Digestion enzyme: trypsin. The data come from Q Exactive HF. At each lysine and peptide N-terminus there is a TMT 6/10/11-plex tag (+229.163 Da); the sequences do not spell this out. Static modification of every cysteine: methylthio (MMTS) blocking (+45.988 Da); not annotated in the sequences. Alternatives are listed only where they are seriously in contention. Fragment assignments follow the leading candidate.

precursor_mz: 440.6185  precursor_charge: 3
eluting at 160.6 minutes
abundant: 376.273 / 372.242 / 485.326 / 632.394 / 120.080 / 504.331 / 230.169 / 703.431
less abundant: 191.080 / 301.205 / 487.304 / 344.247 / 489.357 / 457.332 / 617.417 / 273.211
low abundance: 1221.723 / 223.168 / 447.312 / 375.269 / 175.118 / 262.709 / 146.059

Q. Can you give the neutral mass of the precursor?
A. By the relation M = (m/z − 1.00728) × 3, M is 1318.834 Da.

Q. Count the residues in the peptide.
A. 8 residues.

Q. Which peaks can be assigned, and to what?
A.
y1 376.27
y2 504.33
y3 617.42
b1 301.21
b2 372.24
b3 485.33
b4 632.39
b5 703.43
y2-NH3 487.30
a1 273.21
a2 344.25
a3 457.33
immonium F 120.08
intact tag 230.17

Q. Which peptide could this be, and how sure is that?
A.
- AALFALQK (prob. 99%)

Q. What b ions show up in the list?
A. b1, b2, b3, b4 and b5.

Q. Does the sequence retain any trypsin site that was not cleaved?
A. Zero.

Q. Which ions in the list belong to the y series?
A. y1, y2 and y3.

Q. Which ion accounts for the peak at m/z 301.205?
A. The signal at m/z 301.205 is annotated b1: the first residue (A), charge 1+.